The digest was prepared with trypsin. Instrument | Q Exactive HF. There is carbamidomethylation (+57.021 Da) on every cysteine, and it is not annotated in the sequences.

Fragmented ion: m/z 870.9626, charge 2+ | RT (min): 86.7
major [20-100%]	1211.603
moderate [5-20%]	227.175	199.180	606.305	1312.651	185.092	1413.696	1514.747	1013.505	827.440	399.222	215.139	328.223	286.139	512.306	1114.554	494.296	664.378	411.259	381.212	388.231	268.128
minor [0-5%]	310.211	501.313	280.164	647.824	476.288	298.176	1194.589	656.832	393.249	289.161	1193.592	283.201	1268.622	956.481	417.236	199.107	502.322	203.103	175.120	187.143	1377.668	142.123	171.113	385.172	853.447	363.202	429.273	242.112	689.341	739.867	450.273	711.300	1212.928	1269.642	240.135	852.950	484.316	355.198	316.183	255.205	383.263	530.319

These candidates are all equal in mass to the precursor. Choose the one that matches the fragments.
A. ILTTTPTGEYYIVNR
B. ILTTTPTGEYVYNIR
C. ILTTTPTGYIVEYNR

A - ILTTTPTGEYYIVNR.

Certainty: confident
Identified fragments: int TP-CO 171.11; y1 175.12; int TT-H2O 185.09; int LT-CO 187.14; int TP 199.11; a2 199.18; int TT 203.10; int LT 215.14; b2 227.18; y2 289.16; b3-H2O 310.21; b3 328.22; int PTGE 385.17; y3 388.23; b4-H2O 411.26; int LTTT 417.24; b4 429.27; y4 501.31; a5 502.32; b5-H2O 512.31; b5 530.32; y10²⁺ 606.31; y11-H2O²⁺ 647.82; y11²⁺ 656.83; y5 664.38; int PTGEYY 711.30; y6 827.44; y7 956.48; y8 1013.51; y9 1114.55; y10-H2O 1193.59; y10-NH3 1194.59; y10 1211.60; y11 1312.65; y12 1413.70; y13 1514.75